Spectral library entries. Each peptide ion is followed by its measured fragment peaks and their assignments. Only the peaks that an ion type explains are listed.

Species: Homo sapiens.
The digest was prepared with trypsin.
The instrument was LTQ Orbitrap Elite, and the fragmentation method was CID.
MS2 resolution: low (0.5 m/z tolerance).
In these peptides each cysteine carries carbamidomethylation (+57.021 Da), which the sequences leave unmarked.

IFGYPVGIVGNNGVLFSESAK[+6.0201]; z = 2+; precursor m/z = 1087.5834
527.40  57 <y5> | 674.53  79 <y6> | 677.46  36 <b6> | 734.36  74 <b7> |
787.50  111 <y7> | 819.43  81 <a8> | 829.45  35 <b8-H2O> | 847.80  999 <y17 2+> |
943.59  82 <y9> | 944.57  38 <y9 M+1> | 946.65  40 <b9> | 957.66  95 <y19 2+> |
1003.53  42 <b10> | 1057.66  122 <y10> | 1058.72  61 <y10 M+1> | 1228.69  340 <y12> |
1229.72  148 <y12 M+1> | 1327.73  369 <y13> | 1328.70  214 <y13 M+1> | 1387.89  51 <b14> |
1497.87  132 <y15> | 1498.88  111 <y15 M+1> | 1693.86  198 <y17>
Assignment confidence: secure, 99%

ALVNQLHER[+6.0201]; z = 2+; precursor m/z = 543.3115
157.11  54 <a2> | 185.01  131 <b2> | 284.10  71 <b3> | 310.10  223 <y2> |
401.68  252 <y6 2+> | 447.19  476 <y3> | 448.23  77 <y3 M+1> | 451.27  999 <y7 2+> |
507.94  249 <y8 2+> | 509.21  74 <b5-NH3> | 526.27  208 <b5> | 527.39  37 <b5 M+1> |
534.55  919 <prec-H2O 2+> | 560.32  316 <y4> | 561.40  94 <y4 M+1> | 622.35  61 <b6-NH3> |
639.30  44 <b6> | 671.38  45 <y5-NH3> | 688.39  250 <y5> | 689.31  77 <y5 M+1> |
776.42  157 <b7> | 777.45  77 <b7 M+1> | 785.43  37 <y6-NH3> | 802.42  644 <y6> |
803.39  195 <y6 M+1> | 884.53  56 <y7-NH3> | 901.55  307 <y7> | 902.71  145 <y7 M+1> |
905.47  116 <b8> | 906.65  57 <b8 M+1>
Assignment confidence: secure, 99%

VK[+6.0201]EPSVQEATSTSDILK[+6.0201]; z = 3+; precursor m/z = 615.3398
363.18  251 <b3> | 387.92  209 <b7 2+> | 452.36  299 <b8 2+> | 487.75  742 <b9 2+> |
494.26  221 <y4> | 529.45  397 <b5-H2O or b10-H2O 2+> | 538.42  922 <b10 2+> | 573.09  414 <b11-H2O 2+> |
600.06  480 <y11 2+> | 682.43  718 <y6> | 741.73  334 <y14 2+> | 769.48  999 <y7> |
770.46  324 <y7 M+1> | 774.45  223 <b7> | 797.13  842 <y15-H2O 2+> | 806.39  355 <y15 2+> |
846.61  224 <b16 2+> | 870.57  809 <y8> | 871.72  318 <y8 M+1> | 941.59  250 <y9>
Assignment confidence: secure, 99%

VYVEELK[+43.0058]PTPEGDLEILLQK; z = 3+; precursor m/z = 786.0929
263.18  58 <b2> | 388.21  92 <y3> | 491.38  49 <b4> | 501.40  107 <y4> |
614.46  134 <y5> | 620.27  67 <b5> | 628.01  571 <y11 2+> | 705.49  51 <a6> |
715.36  47 <b6-H2O> | 717.93  115 <y13-H2O 2+> | 727.21  999 <y13 2+> | 733.43  358 <b6> |
734.62  104 <b6 M+1> | 743.54  177 <y6> | 744.45  56 <y6 M+1> | 812.73  609 <y14 2+> |
856.61  47 <y7> | 869.30  76 <y15 2+> | 887.52  151 <b7-NH3> | 888.63  103 <b7-NH3 M+1> |
904.52  530 <b7> | 905.51  190 <b7 M+1> | 928.70  92 <b16 2+> | 933.88  91 <y16 2+> |
971.57  49 <y8> | 985.00  43 <b17 2+> | 998.06  45 <y17 2+> | 1028.71  115 <y9> |
1029.69  89 <y9 M+1> | 1047.99  178 <y18 2+> | 1084.68  51 <b9-H2O> | 1096.69  48 <b19-H2O 2+> |
1102.72  133 <b9> | 1103.64  54 <b9 M+1>
Assignment confidence: probable, 90%